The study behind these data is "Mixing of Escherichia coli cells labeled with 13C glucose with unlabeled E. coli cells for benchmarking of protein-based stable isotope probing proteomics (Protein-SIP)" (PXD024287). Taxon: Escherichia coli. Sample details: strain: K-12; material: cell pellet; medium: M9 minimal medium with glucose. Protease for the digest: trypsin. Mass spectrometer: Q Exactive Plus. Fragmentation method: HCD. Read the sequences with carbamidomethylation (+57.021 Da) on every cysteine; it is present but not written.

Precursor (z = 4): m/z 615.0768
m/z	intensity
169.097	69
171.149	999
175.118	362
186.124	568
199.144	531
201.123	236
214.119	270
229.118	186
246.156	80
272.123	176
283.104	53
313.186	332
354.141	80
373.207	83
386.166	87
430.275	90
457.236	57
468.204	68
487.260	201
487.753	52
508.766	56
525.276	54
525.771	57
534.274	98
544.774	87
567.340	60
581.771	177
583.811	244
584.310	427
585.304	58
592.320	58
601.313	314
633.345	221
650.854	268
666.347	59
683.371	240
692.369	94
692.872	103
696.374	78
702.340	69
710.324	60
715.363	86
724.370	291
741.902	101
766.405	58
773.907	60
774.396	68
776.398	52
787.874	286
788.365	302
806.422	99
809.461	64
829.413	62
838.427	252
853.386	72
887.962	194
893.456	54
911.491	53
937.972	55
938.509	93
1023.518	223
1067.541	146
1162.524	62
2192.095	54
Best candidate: VVNVGDVVEVM(ox)VLDIDEERRR (secure)
PTMs: oxidation on M11; Formula: C103H177N31O36S; Mass error: +3.6 ppm; Share of listed intensity explained: 70%; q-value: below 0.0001; From protein: Small ribosomal subunit protein bS1 (rpsA, P0AG69)
Fragment matches:
171.149: a(2)
175.118: y(1)
186.124: int. VN-CO
199.144: b(2)
201.123: int. VE-CO
214.119: int. VN
229.118: int. VE
272.123: int. VGD
313.186: b(3)
373.207: y(5)^2
386.166: int. NVGD
487.260: y(7)^2
544.774: y(8)^2
584.310: b(6)
592.320: y(14)^3
601.313: y(9)^2
650.854: y(10)^2
666.347: b(7)-NH3
683.371: b(7)
692.369: y(11)-CH4SO^2
692.872: y(11)-CH4SO^2 isotope
715.363: y(11)-H2O^2
724.370: y(11)^2
741.902: y(12)-CH4SO^2
773.907: y(12)^2
806.422: y(13)-CH4SO^2
829.413: y(13)-H2O^2
838.427: y(13)^2
887.962: y(14)^2
893.456: b(9)-H2O
911.491: b(9)
1023.518: y(17)^2
Probably co-isolated: TYDAHRDGFVIAGGGGMVVVEELEHALAR, charge 5, m/z 614.71; its peaks: y(2) 246.156, y(4) 430.275, y(5) 567.340, y(7) 809.461, y(8) 938.509, b(10) 1162.524